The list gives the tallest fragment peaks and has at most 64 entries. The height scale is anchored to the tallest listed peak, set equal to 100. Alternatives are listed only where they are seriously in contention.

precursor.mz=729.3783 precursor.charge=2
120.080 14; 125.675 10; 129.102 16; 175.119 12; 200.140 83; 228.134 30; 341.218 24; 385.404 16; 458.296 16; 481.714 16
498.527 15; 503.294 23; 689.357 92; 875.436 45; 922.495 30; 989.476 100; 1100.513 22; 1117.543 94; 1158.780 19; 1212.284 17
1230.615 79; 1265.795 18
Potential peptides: {"NLLQNWGEGLSAR": "99%"}
Modifications: none
Chemical formula: C63H100N20O20
Theoretical neutral mass: 1456.7423 Da
Bonds covered: 7 of 12
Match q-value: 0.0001
Measured neutral mass: 1456.742 Da
Ions assigned:
175.12: y1
200.14: a2
228.13: b2
341.22: b3
503.29: y5
689.36: y7
875.44: y8
989.48: y9
1100.51: y10-NH3
1117.54: y10
1230.62: y11

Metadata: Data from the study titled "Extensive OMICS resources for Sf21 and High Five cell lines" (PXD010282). Species listed for the study: Spodoptera frugiperda and Trichoplusia ni. Recorded for this sample: strain: High Five; material: cells; extract: tryptic peptides, high pH reversed-phase prefractionated; method: MaxQuant Andromeda peak list, HCD FTMS. Digestion: trypsin. Multiply charged fragments may be listed at their singly charged m/z, since the data were charge-deconvoluted.